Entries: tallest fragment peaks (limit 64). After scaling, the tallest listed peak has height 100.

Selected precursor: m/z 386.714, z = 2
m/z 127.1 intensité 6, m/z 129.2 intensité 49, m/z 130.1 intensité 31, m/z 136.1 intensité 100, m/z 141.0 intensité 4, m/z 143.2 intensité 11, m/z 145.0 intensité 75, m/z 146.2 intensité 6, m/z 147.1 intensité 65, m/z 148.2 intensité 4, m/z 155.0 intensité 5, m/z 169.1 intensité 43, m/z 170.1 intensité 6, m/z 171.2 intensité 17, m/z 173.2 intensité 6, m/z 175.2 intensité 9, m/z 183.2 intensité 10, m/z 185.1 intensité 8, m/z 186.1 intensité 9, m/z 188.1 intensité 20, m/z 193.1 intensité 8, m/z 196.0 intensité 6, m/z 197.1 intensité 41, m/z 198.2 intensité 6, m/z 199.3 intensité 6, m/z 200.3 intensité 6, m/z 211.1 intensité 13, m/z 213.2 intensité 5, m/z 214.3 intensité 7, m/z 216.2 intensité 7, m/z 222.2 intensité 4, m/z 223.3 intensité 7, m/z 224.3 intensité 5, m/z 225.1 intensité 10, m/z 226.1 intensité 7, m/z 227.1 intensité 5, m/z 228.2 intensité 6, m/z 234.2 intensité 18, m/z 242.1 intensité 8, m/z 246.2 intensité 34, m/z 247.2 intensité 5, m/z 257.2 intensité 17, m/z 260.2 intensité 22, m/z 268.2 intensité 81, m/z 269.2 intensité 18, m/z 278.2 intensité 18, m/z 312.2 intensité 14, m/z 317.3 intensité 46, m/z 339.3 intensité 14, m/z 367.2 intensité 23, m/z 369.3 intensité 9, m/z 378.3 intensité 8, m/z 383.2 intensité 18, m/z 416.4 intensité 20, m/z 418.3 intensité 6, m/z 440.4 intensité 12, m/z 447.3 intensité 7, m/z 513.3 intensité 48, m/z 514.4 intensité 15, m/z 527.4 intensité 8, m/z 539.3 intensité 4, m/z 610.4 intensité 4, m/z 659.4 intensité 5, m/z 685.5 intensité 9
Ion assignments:
145.0,b2
147.1,y1
129.2,y1-H2O
513.3,y5
317.3,y3
246.2,y2
260.2,b3
416.4,y4
257.2,y5 2+
514.4,y5 M+1
685.5,y7
527.4,b6
242.1,b3-H2O
228.2,y2-H2O
127.1,b2-H2O
610.4,y6-H2O
Putative peptide: SGDPVAVK [firm]
Molecular formula: C33H57N9O12
Share of listed intensity explained: 38%
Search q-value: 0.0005

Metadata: The sample was obtained from Flavobacterium sp. 316. Digest: trypsin. MS instrument: Orbitrap Fusion ETD. Expect fragment mass errors of up to 0.5 m/z.